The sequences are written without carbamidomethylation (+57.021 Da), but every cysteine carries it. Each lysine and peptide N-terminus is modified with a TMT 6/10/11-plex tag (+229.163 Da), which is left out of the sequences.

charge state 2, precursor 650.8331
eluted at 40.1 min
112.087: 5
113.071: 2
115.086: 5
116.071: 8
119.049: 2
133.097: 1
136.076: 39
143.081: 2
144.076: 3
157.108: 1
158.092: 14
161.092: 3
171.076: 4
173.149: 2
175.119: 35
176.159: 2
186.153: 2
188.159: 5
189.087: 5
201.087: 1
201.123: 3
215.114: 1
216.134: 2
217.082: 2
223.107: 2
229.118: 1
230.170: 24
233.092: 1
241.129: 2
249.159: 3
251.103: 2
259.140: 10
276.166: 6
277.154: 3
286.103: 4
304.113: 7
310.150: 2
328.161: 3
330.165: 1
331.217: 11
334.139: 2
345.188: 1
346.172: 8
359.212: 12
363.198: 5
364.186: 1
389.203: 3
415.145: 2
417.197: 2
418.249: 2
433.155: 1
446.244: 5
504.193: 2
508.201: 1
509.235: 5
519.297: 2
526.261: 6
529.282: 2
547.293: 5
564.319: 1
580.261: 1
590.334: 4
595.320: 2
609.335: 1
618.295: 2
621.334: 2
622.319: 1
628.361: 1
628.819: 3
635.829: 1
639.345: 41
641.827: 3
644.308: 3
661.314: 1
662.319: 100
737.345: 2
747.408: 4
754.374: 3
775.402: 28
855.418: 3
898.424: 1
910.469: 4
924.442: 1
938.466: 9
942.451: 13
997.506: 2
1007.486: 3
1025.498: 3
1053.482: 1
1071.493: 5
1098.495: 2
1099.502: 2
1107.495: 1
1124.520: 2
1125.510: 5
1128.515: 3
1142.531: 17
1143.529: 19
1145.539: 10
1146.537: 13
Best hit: ESTDIYSTR - almost certain, 99%
Modifications: only the fixed ones
Theoretical neutral mass: 1299.6510 Da
Intensity explained: 75%
Cleavages seen: 8 of 8
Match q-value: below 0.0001
Protein: Probable 26S proteasome non-ATPase regulatory subunit 3 (Rpn3, P25161)
Protein positions: 423-431
Species: Drosophila melanogaster
Precursor neutral mass: 1299.652 Da
Peak identities: {"immonium R-NH3": 112.087, "immonium Y": 136.076, "y(1)-H2O": 157.108, "y(1)-NH3": 158.092, "ST-CO internal": 161.092, "ST-H2O internal": 171.076, "y(1)": 175.119, "ST internal": 189.087, "DI-CO internal": 201.123, "TD internal": 217.082, "YS-CO internal": 223.107, "DI internal": 229.118, "whole tag": 230.170, "YS-H2O internal": 233.092, "IY-CO internal": 249.159, "YS internal": 251.103, "y(2)-NH3": 259.140, "y(2)": 276.166, "IY internal": 277.154, "STD-H2O internal": 286.103, "STD internal": 304.113, "TDI internal": 330.165, "a(1)": 331.217, "y(3)-H2O": 345.188, "y(3)-NH3": 346.172, "b(1)": 359.212, "y(3)": 363.198, "IYS internal": 364.186, "STDI internal": 417.197, "a(2)": 418.249, "b(2)": 446.244, "y(4)-NH3": 509.235, "a(3)": 519.297, "y(4)": 526.261, "b(3)-H2O": 529.282, "b(3)": 547.293, "y(5)-H2O": 621.334, "y(5)-NH3": 622.319, "y(5)": 639.345, "p-H2O^2": 641.827, "b(4)-H2O": 644.308, "b(4)": 662.319, "y(6)-NH3": 737.345, "a(5)": 747.408, "y(6)": 754.374, "b(5)": 775.402, "y(7)": 855.418, "a(6)": 910.469, "y(8)-H2O": 924.442, "b(6)": 938.466, "y(8)": 942.451, "a(7)": 997.506, "b(7)-H2O": 1007.486, "b(7)": 1025.498}

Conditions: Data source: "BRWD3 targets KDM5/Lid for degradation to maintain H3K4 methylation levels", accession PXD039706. The sample was taken from Drosophila melanogaster. Sample details: material: embryos; time: 18-24 h after egg laying; extract: anti-HA immunoprecipitation; mixed conditions: BRWD3-HA IP and Oregon-R control IP, 3 replicates each. Digest: trypsin. Spectra were recorded on Orbitrap Fusion using HCD fragmentation.